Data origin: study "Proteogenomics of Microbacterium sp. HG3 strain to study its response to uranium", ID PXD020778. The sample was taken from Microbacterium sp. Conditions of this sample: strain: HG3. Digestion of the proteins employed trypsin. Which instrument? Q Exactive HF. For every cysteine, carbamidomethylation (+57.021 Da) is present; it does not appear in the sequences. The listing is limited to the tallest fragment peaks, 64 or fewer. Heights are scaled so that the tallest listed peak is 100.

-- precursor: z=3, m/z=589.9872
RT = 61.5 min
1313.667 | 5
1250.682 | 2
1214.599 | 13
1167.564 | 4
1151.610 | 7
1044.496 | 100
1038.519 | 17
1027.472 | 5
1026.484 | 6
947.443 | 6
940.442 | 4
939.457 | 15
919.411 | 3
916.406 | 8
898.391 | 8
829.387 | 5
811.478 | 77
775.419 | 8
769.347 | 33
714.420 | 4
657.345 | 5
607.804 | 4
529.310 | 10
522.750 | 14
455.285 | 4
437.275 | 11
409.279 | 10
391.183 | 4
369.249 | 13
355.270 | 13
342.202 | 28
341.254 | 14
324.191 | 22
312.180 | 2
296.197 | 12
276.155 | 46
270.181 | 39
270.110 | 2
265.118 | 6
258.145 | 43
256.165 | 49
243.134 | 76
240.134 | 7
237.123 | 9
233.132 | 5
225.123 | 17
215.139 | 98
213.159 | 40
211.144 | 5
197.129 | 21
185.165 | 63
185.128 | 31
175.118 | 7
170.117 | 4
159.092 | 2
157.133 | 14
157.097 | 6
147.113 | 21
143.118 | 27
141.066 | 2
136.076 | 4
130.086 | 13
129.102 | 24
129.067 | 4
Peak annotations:
y_1-H2O	129.102
y_1-NH3	130.086
y_1	147.113
int VG	157.097
int LV-CO	185.165
int IP	211.144
int LV	213.159
a_2	215.139
b_2-H2O	225.123
b_2	243.134
y_2-H2O	258.145
int PGD	270.110
int IVG	270.181
y_2	276.155
b_3-H2O	324.191
b_3	342.202
y_3	391.183
b_4-H2O	437.275
b_4	455.285
y_9²⁺	522.750
y_11²⁺	607.804
y_8	947.443
y_9-H2O	1026.484
y_9-NH3	1027.472
y_9	1044.496
y_11	1214.599
y_12	1313.667
Assignment: ELVIVGIPGDREVDEK
How sure: firm, 99%
PTMs: none
Theoretical neutral mass: 1766.9414 Da
Backbone bonds with an ion: 9 of 15
Order not shown by the fragments: E1-L2, G6-I7, G9-V13
Probably mixed in: LAAIPGVAVNVR, charge 2, m/z 590.36; its peaks: y_1 175.118, b_2 185.128, b_3 256.165, b_4 369.249, y_7 714.420, y_8 811.478